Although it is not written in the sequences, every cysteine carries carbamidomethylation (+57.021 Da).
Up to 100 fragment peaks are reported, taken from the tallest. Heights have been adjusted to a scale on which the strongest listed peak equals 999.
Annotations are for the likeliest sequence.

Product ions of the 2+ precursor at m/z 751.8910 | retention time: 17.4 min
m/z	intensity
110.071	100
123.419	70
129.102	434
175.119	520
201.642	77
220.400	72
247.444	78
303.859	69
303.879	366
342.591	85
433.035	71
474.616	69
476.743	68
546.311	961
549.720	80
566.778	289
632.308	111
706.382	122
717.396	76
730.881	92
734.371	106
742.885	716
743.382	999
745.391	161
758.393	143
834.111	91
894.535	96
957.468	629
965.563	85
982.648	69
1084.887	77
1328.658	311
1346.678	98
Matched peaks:
y1	175.12
y5	546.31
y7	758.39
y10 2+	566.78
b5	632.31
b6	745.39
b8	957.47
b12	1328.66
a6	717.40
precursor-H2O 2+	742.89
precursor-NH3 2+	743.38
Call: KLECTLPDGTGRR (prob. 90%)
Modified residues: only the fixed ones; Elemental formula: C61H107N21O21S; Calculated monoisotopic mass: 1501.7671 Da; Precursor error: +0.2 ppm; Intensity explained: 67%; Cleavages seen: 5 of 12; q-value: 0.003; Protein match: Nidogen-2 (NID2, Q14112); Taxon: Homo sapiens; Residues the ladder does not order: K1-E3, C4-T5, P7-D8, G9-R12

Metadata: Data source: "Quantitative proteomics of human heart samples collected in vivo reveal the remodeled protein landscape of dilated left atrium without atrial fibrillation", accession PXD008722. The sample was prepared from Homo sapiens. Sample conditions: material: right atrium biopsy; clinical group: mitral valve regurgitation; fraction: 5. Cleavage enzyme: trypsin. Which instrument and fragmentation? Q Exactive and HCD.